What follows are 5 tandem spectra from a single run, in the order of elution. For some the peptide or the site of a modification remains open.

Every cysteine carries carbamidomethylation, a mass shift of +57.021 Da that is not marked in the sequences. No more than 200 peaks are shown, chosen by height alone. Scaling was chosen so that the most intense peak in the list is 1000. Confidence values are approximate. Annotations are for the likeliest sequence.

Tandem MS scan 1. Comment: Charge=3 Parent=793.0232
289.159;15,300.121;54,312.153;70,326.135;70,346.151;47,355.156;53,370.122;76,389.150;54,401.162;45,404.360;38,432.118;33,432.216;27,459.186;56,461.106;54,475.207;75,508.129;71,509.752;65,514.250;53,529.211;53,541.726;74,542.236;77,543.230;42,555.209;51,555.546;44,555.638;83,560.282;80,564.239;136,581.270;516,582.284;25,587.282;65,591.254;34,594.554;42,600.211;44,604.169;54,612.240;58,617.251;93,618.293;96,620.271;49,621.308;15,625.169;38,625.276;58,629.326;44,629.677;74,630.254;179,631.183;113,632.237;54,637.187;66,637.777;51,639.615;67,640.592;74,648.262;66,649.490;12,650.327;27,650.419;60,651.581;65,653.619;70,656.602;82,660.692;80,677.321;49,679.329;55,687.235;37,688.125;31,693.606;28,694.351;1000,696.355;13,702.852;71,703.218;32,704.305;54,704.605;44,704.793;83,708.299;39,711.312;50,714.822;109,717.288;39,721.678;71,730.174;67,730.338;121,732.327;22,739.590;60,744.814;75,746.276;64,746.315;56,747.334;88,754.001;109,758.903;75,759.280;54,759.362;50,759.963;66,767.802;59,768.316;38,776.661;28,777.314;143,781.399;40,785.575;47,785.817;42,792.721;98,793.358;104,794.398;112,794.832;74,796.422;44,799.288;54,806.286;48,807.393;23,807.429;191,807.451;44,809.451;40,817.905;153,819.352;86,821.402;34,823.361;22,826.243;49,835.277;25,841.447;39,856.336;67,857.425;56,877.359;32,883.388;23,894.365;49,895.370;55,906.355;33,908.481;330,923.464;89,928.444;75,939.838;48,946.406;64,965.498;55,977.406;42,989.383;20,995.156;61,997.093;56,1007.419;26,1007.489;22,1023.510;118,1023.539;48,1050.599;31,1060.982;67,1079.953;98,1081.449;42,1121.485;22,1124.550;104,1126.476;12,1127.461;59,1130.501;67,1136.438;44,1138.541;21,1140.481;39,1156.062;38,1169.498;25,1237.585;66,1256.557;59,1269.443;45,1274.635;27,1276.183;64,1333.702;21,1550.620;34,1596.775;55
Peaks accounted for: 289.159 y2, 312.153 b3-H2O, 529.211 b5-H2O, 564.239 y4-NH3, 581.270 y4, 618.293 y10-H2O++, 620.271 a6, 630.254 b6-H2O, 648.262 b6, 677.321 y5-NH3, 694.351 y5, 747.334 b7, 807.429 y6, 894.365 b8, 895.370 b8 M+1, 908.481 y7, 977.406 b9-H2O, 1023.510 y8, 1079.953 y18-H2O++, 1124.550 y9, 1130.501 y19-H2O++
Top hit: VTECGTVM(+15.99)TEETDTIIYENR
Probability: 90%

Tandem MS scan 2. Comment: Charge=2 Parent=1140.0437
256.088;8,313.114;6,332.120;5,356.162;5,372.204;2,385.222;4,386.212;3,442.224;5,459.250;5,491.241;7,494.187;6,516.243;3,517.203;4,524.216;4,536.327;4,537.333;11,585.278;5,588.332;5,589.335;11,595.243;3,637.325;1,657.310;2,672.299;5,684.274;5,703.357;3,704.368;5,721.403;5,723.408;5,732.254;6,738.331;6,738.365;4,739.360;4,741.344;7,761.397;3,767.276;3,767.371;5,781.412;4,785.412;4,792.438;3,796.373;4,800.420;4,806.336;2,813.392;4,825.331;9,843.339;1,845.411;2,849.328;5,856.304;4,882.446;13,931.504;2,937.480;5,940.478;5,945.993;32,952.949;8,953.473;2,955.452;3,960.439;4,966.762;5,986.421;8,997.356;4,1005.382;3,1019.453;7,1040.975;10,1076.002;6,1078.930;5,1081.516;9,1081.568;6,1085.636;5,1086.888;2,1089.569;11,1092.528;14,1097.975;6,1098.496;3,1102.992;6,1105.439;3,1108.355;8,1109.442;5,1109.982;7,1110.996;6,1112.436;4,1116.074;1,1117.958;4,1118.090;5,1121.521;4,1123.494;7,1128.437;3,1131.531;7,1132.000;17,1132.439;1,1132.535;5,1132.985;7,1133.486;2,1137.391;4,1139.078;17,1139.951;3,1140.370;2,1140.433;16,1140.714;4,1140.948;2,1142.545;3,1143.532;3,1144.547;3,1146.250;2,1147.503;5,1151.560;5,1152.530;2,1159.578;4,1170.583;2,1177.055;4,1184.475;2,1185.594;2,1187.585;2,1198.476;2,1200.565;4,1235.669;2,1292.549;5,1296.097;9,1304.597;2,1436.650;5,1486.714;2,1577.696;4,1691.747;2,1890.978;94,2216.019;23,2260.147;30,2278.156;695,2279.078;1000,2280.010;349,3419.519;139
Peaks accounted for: 517.203 b5, 585.278 b11-H2O++, 588.332 y6, 703.357 y7, 845.411 b8, 960.439 b9, 1081.516 y20-H2O++, 1092.528 y10, 1131.531 parent-NH3++, 1159.578 a11, 1187.585 b11, 1691.747 b15, 2279.078 parent
Top hit: VNGMDISKDNLPYEDPSGSIK
Probability: 60%

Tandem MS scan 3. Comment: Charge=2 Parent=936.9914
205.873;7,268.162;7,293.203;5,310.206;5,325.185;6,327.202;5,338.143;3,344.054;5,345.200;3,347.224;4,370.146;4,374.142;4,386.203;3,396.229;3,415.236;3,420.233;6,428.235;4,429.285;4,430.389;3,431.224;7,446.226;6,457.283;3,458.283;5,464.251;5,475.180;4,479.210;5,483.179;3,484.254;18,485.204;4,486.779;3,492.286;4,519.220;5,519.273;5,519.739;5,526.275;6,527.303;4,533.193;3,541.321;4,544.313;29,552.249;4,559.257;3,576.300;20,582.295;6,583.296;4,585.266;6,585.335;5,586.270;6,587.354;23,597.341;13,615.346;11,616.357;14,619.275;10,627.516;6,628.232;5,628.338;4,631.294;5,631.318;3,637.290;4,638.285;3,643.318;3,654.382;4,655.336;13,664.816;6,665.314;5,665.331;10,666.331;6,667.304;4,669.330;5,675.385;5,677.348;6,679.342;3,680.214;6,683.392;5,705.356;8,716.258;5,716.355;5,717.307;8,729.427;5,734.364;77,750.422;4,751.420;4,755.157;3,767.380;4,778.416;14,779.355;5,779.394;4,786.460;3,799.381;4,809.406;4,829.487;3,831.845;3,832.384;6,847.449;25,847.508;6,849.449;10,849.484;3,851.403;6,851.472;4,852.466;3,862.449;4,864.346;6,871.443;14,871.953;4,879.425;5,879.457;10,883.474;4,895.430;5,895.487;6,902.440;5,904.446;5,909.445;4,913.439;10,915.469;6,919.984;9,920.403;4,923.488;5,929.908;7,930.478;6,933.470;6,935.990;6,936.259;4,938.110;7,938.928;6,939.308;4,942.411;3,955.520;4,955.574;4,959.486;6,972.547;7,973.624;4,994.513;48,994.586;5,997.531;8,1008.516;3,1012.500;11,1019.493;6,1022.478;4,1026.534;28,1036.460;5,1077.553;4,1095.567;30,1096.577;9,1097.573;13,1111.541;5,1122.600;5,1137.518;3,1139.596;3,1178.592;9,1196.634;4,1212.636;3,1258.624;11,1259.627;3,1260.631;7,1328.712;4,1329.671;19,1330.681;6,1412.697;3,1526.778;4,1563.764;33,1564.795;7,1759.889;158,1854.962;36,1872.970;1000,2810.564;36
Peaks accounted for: 347.224 y3, 429.285 a4, 457.283 b4, 519.273 y5, 544.313 b5, 576.300 y6, 587.354 a6, 597.341 b6-H2O, 615.346 b6, 665.331 y13++, 677.348 y7, 716.355 y8-H2O, 734.364 y8, 750.422 a7, 778.416 b7, 847.449 y9, 871.443 y17-H2O++, 871.953 y17-H2O++ M+1, 879.457 b8, 994.513 y10, 1008.516 b9-H2O, 1026.534 b9, 1077.553 y11-H2O, 1095.567 y11, 1096.577 y11 M+1, 1139.596 b10, 1196.634 b11, 1258.624 y12, 1259.627 y12 M+1, 1329.671 y13, 1330.681 y13 M+1, 1526.778 b15, 1563.764 y15, 1759.889 y17, 1872.970 parent
Top hit: IPVFSAYTFIGTGGDSIK
Probability: 99%

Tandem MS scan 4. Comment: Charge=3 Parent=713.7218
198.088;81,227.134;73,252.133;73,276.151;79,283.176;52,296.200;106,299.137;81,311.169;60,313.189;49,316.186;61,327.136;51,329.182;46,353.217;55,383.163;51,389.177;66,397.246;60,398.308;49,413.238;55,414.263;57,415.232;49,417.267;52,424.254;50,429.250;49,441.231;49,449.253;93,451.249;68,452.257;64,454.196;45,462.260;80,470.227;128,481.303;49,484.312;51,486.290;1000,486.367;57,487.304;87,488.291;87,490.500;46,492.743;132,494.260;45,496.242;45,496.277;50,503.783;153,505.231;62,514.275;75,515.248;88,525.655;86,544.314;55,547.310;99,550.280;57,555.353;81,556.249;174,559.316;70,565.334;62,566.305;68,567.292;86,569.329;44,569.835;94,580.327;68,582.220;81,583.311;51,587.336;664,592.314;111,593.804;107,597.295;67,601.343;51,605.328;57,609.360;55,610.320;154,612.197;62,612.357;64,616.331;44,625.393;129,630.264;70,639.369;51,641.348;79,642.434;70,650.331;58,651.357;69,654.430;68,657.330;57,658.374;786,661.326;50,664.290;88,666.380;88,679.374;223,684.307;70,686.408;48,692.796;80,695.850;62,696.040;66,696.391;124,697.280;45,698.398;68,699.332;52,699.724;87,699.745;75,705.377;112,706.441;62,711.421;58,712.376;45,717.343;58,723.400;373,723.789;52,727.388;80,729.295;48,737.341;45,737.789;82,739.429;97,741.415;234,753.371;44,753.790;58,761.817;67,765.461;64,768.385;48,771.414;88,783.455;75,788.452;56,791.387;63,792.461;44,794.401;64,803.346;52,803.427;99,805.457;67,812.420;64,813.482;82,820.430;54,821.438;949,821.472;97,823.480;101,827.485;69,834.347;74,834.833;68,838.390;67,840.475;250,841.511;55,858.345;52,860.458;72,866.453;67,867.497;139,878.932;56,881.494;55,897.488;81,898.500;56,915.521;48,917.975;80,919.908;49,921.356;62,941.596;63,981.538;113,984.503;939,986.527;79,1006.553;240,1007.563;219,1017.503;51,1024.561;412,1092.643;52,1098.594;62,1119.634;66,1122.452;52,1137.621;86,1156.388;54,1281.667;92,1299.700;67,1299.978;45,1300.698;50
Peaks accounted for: 198.088 b3-H2O, 276.151 y2, 311.169 b4-H2O, 316.186 TTI internal, 329.182 b4, 413.238 LGEL internal, 441.231 TPIE internal, 486.290 y4, 515.248 b6, 569.329 y5-H2O, 587.336 y5, 610.320 b7-H2O, 641.348 y6-NH3, 650.331 y11++, 658.374 y6, 723.400 b8-H2O, 741.415 b8, 803.427 y7-H2O, 821.438 y7, 840.475 b9, 897.488 y16-NH3++, 984.503 y8, 1024.561 b11-H2O, 1281.667 y11-H2O, 1299.700 y11, 1300.698 y11 M+1
Top hit: GTGLGELLVTTIYYATPIEK
Probability: 90%

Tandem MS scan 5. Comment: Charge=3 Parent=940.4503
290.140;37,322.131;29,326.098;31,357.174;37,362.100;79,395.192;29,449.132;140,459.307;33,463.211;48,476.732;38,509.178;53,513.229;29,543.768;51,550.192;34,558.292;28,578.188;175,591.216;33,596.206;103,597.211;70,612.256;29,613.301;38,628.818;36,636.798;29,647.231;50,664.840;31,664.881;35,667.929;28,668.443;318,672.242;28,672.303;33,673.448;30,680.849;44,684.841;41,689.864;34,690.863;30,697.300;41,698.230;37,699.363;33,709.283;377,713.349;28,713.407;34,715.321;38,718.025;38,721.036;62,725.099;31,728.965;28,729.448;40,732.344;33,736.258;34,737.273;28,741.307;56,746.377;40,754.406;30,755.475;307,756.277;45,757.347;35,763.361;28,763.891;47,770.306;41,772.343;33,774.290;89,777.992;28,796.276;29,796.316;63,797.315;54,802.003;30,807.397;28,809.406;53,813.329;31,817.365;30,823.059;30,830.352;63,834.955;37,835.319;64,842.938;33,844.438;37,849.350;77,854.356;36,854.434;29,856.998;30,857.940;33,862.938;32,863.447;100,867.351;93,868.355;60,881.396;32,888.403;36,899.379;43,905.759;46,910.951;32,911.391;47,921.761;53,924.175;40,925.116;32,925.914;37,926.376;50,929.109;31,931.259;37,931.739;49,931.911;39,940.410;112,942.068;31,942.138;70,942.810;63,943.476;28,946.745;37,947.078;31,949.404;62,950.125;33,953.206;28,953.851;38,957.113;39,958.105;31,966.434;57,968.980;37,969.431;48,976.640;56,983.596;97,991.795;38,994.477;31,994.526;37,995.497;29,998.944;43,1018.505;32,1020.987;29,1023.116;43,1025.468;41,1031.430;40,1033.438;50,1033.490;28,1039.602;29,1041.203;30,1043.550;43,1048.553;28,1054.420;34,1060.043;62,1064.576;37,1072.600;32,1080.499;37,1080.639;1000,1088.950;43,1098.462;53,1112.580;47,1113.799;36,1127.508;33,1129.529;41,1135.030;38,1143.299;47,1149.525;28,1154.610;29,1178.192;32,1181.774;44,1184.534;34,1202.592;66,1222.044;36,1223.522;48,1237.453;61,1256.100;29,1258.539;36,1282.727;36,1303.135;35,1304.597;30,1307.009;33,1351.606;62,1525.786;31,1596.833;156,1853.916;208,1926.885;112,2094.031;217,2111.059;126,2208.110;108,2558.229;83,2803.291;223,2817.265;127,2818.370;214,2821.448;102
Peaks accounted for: 357.174 VEQ internal, 362.100 b3, 449.132 b4, 578.188 b5-H2O, 596.206 b5, 597.211 b5 M+1, 668.443 y6, 689.864 y13-H2O++, 709.283 b6, 755.475 y7, 796.316 b7, 797.315 b7 M+1, 849.350 b8-H2O, 854.434 y16-NH3++, 862.938 y16++, 867.351 b8, 868.355 b8 M+1, 966.434 b9, 983.596 y9, 1080.639 y10, 1112.580 y21++, 1223.522 b11, 1525.786 y14, 1596.833 y15, 1853.916 y17, 2094.031 y20-NH3, 2111.059 y20
Top hit: DMDSFISAVEQAEDSNPDLSPLALVR
Probability: 90%

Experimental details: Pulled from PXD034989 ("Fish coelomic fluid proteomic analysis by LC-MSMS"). Digestion protease: trypsin. Instrument: timsTOF Pro.